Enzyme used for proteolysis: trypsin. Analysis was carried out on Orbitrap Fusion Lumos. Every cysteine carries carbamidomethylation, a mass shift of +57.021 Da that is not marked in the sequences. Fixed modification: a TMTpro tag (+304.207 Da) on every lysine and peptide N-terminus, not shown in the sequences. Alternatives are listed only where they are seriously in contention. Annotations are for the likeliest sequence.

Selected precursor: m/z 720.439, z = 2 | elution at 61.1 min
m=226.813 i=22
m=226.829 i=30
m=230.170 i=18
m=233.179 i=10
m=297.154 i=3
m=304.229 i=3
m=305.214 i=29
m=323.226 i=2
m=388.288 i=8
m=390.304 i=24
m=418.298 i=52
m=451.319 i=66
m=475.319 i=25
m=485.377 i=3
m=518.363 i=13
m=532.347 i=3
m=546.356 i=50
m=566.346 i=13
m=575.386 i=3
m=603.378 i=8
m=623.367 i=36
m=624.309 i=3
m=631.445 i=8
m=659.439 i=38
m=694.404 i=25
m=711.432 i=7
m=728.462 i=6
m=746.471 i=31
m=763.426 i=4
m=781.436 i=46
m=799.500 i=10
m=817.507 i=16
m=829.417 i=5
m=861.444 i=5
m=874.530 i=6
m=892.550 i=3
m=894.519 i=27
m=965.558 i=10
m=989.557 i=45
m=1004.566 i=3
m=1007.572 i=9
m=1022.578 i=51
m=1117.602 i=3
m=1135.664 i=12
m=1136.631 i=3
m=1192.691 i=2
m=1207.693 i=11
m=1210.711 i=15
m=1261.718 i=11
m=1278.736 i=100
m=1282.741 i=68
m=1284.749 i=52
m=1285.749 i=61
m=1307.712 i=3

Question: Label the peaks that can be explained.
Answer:
mz,ion
451.319,y1+
566.346,y2+
623.367,y3+
694.404,y4+
781.436,y5+
894.519,y6+
965.558,y7+
1022.578,y8+
418.298,b1+
475.319,b2+
546.356,b3+
659.439,b4+
746.471,b5+
817.507,b6+
874.530,b7+
989.557,b8+
763.426,y5-H2O+
1004.566,y8-H2O+
728.462,b5-H2O+
799.500,b6-H2O+
390.304,a1+
518.363,a3+
631.445,a4+
711.432,parent-H2O++
305.214,whole tag

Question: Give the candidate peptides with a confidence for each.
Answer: LGALSAGDK (firm)

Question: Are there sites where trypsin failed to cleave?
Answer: Zero.

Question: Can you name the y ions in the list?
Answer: y1, y2, y3, y4, y5, y6, y7 and y8.

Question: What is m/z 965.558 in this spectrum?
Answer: For m/z 965.558, the assignment is y7+: the last 7 residues (ALSAGDK), charge 1+.

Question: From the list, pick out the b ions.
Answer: b1, b2, b3, b4, b5, b6, b7 and b8.